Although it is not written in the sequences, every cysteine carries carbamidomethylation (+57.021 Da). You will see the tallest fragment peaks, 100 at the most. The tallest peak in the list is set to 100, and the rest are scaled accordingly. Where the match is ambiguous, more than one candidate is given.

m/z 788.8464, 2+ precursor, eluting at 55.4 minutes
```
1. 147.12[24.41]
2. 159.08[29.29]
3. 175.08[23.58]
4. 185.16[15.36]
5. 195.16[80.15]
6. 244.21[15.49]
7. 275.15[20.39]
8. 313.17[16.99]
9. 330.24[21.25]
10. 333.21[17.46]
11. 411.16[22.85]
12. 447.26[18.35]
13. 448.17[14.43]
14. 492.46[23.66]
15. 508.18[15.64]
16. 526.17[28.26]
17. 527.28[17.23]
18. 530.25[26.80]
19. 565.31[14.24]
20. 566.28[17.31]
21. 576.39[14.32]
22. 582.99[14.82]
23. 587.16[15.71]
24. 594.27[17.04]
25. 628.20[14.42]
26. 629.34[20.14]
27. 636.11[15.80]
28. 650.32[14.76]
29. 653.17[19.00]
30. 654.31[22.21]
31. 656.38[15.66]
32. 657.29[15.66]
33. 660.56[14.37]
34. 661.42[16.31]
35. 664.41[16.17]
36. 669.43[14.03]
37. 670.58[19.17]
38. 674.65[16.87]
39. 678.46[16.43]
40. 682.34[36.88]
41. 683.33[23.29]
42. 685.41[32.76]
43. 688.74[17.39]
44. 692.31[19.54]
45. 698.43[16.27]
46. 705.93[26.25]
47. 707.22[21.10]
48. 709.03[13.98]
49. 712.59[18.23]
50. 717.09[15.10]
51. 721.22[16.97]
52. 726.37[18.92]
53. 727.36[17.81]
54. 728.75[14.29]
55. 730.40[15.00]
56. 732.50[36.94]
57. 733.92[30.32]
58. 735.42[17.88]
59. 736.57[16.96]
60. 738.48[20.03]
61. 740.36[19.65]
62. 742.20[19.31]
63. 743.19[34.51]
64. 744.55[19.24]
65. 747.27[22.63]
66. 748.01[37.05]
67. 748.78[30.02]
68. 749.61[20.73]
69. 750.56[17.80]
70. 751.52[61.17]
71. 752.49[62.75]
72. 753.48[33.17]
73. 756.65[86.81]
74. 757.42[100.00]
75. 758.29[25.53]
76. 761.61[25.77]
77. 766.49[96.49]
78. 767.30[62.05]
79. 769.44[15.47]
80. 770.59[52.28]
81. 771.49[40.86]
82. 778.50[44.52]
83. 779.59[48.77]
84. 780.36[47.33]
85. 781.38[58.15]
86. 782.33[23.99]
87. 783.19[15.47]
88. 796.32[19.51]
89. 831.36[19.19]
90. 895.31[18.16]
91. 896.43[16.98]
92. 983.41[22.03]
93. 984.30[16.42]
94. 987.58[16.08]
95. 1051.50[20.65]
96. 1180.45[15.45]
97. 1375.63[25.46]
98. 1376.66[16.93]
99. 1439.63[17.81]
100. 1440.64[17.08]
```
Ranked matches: {"HGTDDGVVW[Oxidation]M[Oxidation]NWK": "90%"}
PTMs: oxidation on W9 and oxidation on M10
Elemental formula: C69H97N19O22S
Monoisotopic mass: 1575.6776 Da
Mass error: +0.4 ppm
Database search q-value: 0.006
Measured neutral mass: 1575.678 Da
Ions assigned: 147.12: y1; 333.21: y2; 447.26: y3; 594.27: y4; 796.32: y5; 895.31: y6; 1051.50: y8; 1439.63: y12; 195.16: b2; 411.16: b4; 526.17: b5; 682.34: b7; 781.38: b8; 983.41: b9; 576.39: y4-H2O; 778.50: y5-H2O; 508.18: b5-H2O; 565.31: b6-H2O; 664.41: b7-H2O; 779.59: p-H2O^2+; 159.08: imm W; 782.33: b8 isotope; 984.30: b9 isotope; 1440.64: y12 isotope

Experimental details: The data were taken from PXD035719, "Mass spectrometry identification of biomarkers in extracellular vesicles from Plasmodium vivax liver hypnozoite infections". Sample details: material: plasma extracellular vesicles. The protease here was trypsin. How were the spectra acquired? On Orbitrap Fusion Lumos, using HCD. Fragment masses are of low resolution, good to about 0.5 m/z.